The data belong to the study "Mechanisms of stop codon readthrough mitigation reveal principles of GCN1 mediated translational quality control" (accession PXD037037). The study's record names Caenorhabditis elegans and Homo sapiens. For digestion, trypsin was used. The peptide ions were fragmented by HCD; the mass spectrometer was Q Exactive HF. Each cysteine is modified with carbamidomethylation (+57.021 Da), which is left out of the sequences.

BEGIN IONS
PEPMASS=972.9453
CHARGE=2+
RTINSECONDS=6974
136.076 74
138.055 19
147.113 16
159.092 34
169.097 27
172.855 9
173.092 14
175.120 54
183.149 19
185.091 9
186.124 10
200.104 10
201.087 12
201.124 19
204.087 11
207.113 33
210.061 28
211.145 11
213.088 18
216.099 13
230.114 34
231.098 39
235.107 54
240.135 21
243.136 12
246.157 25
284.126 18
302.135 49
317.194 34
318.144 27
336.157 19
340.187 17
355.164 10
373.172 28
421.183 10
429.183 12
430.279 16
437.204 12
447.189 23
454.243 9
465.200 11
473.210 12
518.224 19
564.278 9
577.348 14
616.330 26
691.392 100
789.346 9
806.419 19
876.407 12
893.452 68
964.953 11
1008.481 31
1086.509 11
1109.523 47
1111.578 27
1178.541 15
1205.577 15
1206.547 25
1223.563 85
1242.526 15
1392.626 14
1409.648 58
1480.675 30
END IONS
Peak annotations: y1 175.120; y2 246.157; y3 317.194; y4 430.279; y5 577.348; y6 691.392; y7 806.419; y8 893.452; y9 1008.481; y10 1109.523; y11 1223.563; y12 1409.648; y13 1480.675; b2 235.107; b3 336.157; b4 465.200; y11-NH3 1206.547; y12-NH3 1392.626; b3-H2O 318.144; b4-H2O 447.189; b5-H2O 518.224; a2 207.113; a4 437.204; int. AT 173.092; int. EA 201.087; int. TE-H2O 213.088; int. NT 216.099; int. TE 231.098; int. ATE-H2O 284.126; int. ATE 302.135; int. ATEA 373.172; imm Y 136.076; imm W 159.092
Interpretation: YATEAWNTDSN(+0.98)NFLAAR
Probability: 95%
Next best: none found
PTMs: deamidation on N11; Mass error: +5.7 ppm; Explained intensity: 70%; Bond coverage: 15 of 16; Protein: TPR_REGION domain-containing protein (rmd-2, Q8MQB5); Measured neutral mass: 1943.876 Da; Residues the ladder does not order: Y1-A2